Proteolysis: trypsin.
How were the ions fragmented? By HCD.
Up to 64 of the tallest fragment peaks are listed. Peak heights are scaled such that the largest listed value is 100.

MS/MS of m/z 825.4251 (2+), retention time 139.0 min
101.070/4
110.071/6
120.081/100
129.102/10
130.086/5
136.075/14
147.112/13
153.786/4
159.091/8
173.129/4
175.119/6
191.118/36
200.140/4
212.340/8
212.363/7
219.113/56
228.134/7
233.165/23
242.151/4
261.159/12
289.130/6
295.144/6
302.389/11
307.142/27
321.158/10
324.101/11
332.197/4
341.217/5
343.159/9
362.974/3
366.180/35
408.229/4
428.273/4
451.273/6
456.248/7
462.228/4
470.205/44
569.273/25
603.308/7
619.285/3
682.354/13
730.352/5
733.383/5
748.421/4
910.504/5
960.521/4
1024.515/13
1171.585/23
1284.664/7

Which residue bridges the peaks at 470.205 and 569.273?
Peak-to-peak difference 99.068; matches valine (V), residue mass 99.068.

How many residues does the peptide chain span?
Its length is 13 residues.

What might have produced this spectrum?
AFFLFDNLLVYC[+57.0215]K
Confidence: 99%

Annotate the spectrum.
* 147.112 = y1+
* 307.142 = y2+
* 470.205 = y3+
* 569.273 = y4+
* 682.354 = y5+
* 1024.515 = y8+
* 1171.585 = y9+
* 1284.664 = y10+
* 219.113 = b2+
* 366.180 = b3+
* 129.102 = y1-H2O+
* 130.086 = y1-NH3+
* 289.130 = y2-H2O+
* 191.118 = a2+
* 200.140 = int NL-CO
* 228.134 = int NL
* 233.165 = int FL-CO
* 261.159 = int FL
* 295.144 = int FF
* 324.101 = int YC[+57.0215]
* 341.217 = int NLL
* 343.159 = int DNL
* 408.229 = int FFL
* 456.248 = int DNLL
* 120.081 = imm(F)
* 136.075 = imm(Y)

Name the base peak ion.
That's imm(F) at m/z 120.081, in other words the immonium ion of phenylalanine.

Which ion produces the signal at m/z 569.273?
m/z 569.273 corresponds to y4+, i.e. the last 4 residues (VYCK), charge 1+.

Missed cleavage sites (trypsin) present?
Missed sites: 0.

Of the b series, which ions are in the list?
b2 and b3.